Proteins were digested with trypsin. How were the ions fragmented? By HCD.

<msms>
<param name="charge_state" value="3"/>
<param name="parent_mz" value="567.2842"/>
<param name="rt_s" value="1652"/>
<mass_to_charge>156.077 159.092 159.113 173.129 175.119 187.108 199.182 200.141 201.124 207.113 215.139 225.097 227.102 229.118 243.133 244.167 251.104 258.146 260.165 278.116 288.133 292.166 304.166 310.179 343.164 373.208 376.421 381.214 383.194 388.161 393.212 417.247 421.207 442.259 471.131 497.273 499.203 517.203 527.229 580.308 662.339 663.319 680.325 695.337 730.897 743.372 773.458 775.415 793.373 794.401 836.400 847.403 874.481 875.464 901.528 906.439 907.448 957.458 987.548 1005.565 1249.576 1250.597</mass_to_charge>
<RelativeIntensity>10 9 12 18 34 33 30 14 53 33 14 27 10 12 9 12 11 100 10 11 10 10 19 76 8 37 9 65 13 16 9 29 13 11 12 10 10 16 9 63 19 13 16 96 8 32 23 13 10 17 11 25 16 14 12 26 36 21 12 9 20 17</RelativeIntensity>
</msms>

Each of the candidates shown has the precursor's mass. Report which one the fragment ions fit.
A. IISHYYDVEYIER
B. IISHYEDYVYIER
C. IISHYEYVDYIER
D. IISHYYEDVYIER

C.

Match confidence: confident
Marked peaks: 175.119 y1, 304.166 y2, 417.247 y3, 580.308 y4, 695.337 y5, 794.401 y6, 957.458 y7, 1249.576 y9, 743.372 b6, 906.439 b7, 199.182 a2, 388.161 internal SHY, 517.203 internal SHYE